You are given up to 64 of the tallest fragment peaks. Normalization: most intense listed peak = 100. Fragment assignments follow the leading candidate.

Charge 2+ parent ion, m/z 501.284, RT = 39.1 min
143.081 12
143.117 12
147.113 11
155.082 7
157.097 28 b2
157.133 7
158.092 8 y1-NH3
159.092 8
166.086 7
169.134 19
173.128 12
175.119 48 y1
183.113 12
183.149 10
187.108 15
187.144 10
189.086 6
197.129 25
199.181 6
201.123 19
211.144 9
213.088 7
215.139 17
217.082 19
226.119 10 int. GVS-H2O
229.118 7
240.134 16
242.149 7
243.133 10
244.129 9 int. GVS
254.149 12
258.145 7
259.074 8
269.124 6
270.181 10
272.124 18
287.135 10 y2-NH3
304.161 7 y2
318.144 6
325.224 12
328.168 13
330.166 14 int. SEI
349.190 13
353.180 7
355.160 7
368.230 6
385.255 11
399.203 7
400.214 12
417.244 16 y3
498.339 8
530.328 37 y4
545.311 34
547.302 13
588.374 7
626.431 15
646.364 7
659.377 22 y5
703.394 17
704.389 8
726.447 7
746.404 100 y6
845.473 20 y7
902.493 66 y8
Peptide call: VGVSEILER
Match confidence: 0.99
Chemical formula: C43H76N12O15; Cleavages seen: 8 of 8; Neutral mass: 1000.553 Da; Order taken from the database: none

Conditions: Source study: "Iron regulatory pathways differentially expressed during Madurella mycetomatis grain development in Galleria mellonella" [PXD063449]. Derived from Madurella mycetomatis. The sample: strain: MM55; material: mycelia; treatment: iron limitation; time: 7 days; medium: iron-deplete yeast nitrogen base with glucose and glutamine, pH 6.5; extract: SDS lysate, FASP tryptic digest. Digestion was done with trypsin. MS instrument: Q Exactive | fragmentation: HCD.